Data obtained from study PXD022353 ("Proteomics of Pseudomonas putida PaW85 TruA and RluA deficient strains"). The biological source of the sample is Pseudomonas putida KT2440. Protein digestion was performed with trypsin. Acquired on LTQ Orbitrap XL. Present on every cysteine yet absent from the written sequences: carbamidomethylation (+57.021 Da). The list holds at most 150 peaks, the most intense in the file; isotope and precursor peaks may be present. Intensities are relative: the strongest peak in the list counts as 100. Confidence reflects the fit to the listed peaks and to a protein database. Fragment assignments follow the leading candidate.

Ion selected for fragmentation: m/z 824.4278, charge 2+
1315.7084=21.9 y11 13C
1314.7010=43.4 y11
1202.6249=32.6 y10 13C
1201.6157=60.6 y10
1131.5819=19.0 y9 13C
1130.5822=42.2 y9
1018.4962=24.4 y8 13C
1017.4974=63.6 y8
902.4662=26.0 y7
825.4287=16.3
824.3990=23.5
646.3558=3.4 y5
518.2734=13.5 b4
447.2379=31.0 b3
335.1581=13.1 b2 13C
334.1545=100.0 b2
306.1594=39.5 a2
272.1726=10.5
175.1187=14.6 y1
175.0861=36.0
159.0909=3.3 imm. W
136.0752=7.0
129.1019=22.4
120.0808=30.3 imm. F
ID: FWLAIDQQTQLER
Certainty: highly likely
Could also be: FWLAIDQETQLQR [less likely]
PTMs: none | Intensity explained: 83% | Backbone bonds with an ion: 7 of 12 | From protein: Polyphosphate kinase-2-related domain-containing protein (PP_1752, Q88M23) | Precursor neutral mass: 1646.841 Da | Residues whose order the peaks leave open: F1-W2, T9-E12